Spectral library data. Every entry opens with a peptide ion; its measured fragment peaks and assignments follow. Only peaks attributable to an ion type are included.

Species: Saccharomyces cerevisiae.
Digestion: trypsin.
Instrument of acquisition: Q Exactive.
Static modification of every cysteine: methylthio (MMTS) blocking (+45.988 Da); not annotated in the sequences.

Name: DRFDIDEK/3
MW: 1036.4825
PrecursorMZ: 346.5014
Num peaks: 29
84.045 2 immonium E-H2O
84.081 24 immonium K-NH3
86.097 100 immonium L/I
88.040 19 a1
101.107 2 immonium K
102.055 2 immonium E
112.087 1 immonium R-NH3
120.080 28 immonium F
129.102 23 y1-H2O
130.086 15 y1-NH3
147.112 25 y1
201.122 24 internal DI-CO
217.081 4 internal DE-CO
229.118 4 internal DI
245.075 1 internal DE
255.108 24 b2-NH3
258.144 26 y2-H2O
263.101 5 internal FD
272.134 19 b2
276.154 19 y2
373.169 2 y3-H2O
374.156 1 y3-NH3
391.178 25 y3
402.176 1 b3-NH3
419.202 13 b3
504.261 4 y4
534.228 69 b4
619.292 3 y5
647.311 1 b5
Confidence: firm, 99%